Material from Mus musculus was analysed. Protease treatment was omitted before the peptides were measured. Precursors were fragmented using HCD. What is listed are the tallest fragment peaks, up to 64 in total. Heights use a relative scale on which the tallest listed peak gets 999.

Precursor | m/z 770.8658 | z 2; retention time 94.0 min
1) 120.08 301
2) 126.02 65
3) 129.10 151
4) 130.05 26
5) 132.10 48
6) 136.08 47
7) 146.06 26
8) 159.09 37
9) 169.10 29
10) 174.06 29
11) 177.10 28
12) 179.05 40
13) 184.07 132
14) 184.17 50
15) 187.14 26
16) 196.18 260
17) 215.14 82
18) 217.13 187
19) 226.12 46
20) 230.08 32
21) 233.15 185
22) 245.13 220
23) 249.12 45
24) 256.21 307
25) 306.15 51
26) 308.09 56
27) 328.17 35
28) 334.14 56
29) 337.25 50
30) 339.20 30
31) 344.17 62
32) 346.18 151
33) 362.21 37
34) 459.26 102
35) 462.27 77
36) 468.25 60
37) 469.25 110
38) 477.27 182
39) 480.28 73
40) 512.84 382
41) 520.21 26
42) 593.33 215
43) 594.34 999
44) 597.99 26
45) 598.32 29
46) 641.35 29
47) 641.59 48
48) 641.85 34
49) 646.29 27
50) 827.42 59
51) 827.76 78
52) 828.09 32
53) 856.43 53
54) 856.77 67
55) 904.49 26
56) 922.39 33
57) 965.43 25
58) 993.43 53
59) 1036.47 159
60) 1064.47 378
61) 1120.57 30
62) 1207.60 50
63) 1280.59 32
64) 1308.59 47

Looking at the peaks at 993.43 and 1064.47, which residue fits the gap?
The separation is 71.04, consistent with alanine (A) at residue mass 71.04.

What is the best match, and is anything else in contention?
(+42.01)-SGFSSEERAAPFTL - very strong, 99%

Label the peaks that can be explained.
* 1064.47 = b10
* 120.08 = imm F
* 233.15 = y2
* 477.27 = y4
* 1036.47 = a10
* 346.18 = int PFT
* 459.26 = y4-18
* 215.14 = y2-18
* 334.14 = b3
* 993.43 = b9
* 306.15 = a3
* 1207.60 = y11
* 132.10 = y1
* 1308.59 = b12
* 362.21 = y3-18
* 328.17 = int PFT-18
* 922.39 = b8
* 1280.59 = a12
* 1120.57 = y10
* 130.05 = b1
* 904.49 = y8
* 965.43 = a9

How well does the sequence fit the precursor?
Theoretical m/z = 770.8675, thus error = -2.3 ppm.

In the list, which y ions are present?
y1, y2, y4, y8, y10 and y11.